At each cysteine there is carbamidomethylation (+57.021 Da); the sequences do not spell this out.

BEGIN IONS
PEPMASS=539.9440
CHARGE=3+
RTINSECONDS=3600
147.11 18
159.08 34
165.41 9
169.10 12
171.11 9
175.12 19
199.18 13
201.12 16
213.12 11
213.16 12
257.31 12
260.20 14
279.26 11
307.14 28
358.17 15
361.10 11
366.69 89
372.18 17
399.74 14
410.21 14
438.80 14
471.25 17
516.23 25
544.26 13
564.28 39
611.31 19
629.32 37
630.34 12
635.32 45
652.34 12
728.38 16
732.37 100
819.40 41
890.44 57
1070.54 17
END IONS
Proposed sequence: SAVEEIVASPASAVCK
Reliability: 99%
Modified residues: only the fixed ones; Calculated monoisotopic mass: 1616.8080 Da; Share of listed intensity explained: 75%; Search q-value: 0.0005; Observed mass: 1616.810 Da; Order taken from the database: S1-A2, V3-E5, S12-V14
Assignments: {"y1": 147.11, "b2": 159.08, "int PA": 169.10, "int AV": 171.11, "int IV": 213.16, "y2": 307.14, "y7++": 366.69, "int EEI": 372.18, "y8++": 410.21, "int VEEI": 471.25, "b5": 516.23, "y5": 564.28, "b6-H2O": 611.31, "b6": 629.32, "y6": 635.32, "b7": 728.38, "y7": 732.37, "y8": 819.40, "y9": 890.44}

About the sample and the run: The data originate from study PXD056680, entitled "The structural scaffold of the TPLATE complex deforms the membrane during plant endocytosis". Source organism: Arabidopsis thaliana. The peptides result from digestion with trypsin.